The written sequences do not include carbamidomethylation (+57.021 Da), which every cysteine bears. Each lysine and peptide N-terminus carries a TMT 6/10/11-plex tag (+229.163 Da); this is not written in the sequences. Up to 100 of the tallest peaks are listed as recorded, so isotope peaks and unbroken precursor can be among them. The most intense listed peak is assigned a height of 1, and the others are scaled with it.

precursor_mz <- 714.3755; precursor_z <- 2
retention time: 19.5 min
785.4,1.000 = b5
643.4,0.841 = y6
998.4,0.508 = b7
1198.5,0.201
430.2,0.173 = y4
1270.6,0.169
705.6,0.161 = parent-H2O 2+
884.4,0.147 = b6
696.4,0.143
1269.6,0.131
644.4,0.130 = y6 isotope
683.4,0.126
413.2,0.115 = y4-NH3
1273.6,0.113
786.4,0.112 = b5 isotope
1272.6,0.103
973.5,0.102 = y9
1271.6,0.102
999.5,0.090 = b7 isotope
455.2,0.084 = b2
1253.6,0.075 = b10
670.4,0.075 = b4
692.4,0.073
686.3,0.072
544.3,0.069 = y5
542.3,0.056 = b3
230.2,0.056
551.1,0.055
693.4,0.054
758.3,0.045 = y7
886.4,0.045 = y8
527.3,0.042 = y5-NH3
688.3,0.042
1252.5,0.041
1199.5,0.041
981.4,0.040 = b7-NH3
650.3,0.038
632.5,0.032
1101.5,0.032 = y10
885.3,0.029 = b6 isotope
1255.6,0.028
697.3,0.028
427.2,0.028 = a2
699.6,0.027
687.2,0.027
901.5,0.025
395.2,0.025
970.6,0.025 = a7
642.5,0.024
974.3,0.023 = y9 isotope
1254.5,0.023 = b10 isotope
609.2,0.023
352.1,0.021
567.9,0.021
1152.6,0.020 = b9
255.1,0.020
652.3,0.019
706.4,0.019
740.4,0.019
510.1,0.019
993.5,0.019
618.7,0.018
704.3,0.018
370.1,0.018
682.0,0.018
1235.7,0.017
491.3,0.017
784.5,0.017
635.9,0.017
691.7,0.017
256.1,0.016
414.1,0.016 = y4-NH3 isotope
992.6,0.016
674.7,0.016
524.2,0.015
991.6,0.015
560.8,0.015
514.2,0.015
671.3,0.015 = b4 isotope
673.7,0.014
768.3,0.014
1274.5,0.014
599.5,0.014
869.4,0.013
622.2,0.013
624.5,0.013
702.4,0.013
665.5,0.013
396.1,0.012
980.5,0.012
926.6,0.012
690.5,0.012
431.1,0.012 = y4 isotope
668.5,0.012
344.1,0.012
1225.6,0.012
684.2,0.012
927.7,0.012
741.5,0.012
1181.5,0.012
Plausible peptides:
- PQSQDVNPGTR (confidence 99%)
Modifications: only the fixed ones; Calculated mass: 1426.7367 Da; Explained intensity: 63%; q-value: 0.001; Protein's organism: Mus musculus; Order not shown by the fragments: P8-G9

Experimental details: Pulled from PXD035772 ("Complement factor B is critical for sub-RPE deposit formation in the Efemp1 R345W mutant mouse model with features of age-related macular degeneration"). The sample was obtained from Mus musculus. Proteins were cut into peptides with trypsin. Data were collected with CID fragmentation on Orbitrap Fusion Lumos. Expect fragment mass errors of up to 0.5 m/z.